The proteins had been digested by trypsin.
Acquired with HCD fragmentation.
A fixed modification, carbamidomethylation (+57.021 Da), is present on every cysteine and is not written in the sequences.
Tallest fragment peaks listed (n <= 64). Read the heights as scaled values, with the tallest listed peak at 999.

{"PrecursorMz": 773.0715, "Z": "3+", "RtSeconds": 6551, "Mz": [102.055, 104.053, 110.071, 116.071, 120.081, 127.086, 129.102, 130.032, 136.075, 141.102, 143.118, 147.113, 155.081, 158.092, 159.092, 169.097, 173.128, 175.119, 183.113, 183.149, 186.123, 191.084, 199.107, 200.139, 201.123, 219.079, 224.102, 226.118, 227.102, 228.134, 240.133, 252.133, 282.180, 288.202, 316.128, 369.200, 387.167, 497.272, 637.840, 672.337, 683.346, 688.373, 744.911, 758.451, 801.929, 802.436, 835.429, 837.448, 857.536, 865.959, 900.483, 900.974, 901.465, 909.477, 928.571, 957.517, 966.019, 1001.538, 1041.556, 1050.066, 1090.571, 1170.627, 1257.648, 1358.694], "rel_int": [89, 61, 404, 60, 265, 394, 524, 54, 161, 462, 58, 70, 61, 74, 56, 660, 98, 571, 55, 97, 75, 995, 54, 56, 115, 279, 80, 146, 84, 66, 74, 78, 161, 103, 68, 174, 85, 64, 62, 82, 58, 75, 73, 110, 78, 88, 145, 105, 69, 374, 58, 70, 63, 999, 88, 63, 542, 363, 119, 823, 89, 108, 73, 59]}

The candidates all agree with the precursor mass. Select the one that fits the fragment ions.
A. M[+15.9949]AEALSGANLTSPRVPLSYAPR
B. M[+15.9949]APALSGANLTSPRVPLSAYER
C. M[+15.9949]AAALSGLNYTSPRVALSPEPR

Result: B, M[+15.9949]APALSGANLTSPRVPLSAYER. Match counts for b and y ions: 3 for A, 15 for B and 3 for C.

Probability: 99%
Explained peaks:
909.477: y17++
191.084: a2
1050.066: y20++
169.097: internal-AP
175.119: y1
966.019: y18++
141.102: internal-AP-CO
865.959: y16++
1001.538: y19++
219.079: b2
136.075: Y immonium
282.180: internal-PAL
835.429: y7
1041.556: y20-NH3++
201.123: internal-LS
1170.627: y10-NH3
837.448: y15++
173.128: internal-LS-CO
102.055: E immonium
802.436: y14++ isotope
387.167: b4
252.133: b3-CH4SO
801.929: y14++
688.373: y12++
240.133: internal-APA
158.092: y1-NH3
744.911: y13++
1257.648: y11-NH3
900.974: y17-NH3++
316.128: b3
228.134: internal-NL
497.272: internal-PALSGA
957.517: y18-NH3++
637.840: y11++
104.053: M immonium
155.081: b2-CH4SO
1358.694: y12-NH3
683.346: b14-H2O++
900.483: y17-H2O++
200.139: internal-NL-CO
183.113: internal-LS-H2O